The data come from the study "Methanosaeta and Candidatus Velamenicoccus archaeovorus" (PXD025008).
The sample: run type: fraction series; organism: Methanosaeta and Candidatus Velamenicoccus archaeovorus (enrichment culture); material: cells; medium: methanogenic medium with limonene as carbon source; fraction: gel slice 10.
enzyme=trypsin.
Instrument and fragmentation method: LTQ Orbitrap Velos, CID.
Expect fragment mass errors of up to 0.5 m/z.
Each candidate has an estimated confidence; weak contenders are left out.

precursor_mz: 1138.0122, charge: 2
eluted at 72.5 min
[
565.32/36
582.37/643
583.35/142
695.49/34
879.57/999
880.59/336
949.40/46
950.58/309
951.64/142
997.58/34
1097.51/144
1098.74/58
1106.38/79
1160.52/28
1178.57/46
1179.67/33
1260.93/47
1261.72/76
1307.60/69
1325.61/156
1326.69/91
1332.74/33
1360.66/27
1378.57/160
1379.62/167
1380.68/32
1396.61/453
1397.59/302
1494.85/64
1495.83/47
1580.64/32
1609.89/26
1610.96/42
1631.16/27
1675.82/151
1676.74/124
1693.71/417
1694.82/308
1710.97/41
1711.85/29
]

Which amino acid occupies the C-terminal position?
Arginine (R)

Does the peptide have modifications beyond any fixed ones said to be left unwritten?
Yes, as follows: oxidation on M8.

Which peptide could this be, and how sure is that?
YSQWTDSM(ox)YFAPSIPYFR
Confidence: very strong
Close rivals: none

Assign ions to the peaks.
582.37: y4
695.49: y5 +I
879.57: y7 +PS
950.58: y8 +A
1097.51: y9 +F
1494.85: y12 +SM(ox)Y
1609.89: y13 +D
1710.97: y14 +T
1178.57: b9
1325.61: b10 +F
1396.61: b11 +A
1580.64: b13 +PS
1693.71: b14 +I
997.58: b8-18
1160.52: b9-18
1307.60: b10-18
1378.57: b11-18
1379.62: b11-17
1675.82: b14-18
583.35: y4 isotope
880.59: y7 isotope
951.64: y8 isotope
1179.67: b9 isotope
1326.69: b10 isotope
1380.68: b11-17 isotope
1397.59: b11 isotope
1495.83: y12 isotope
1694.82: b14 isotope
1711.85: y14 isotope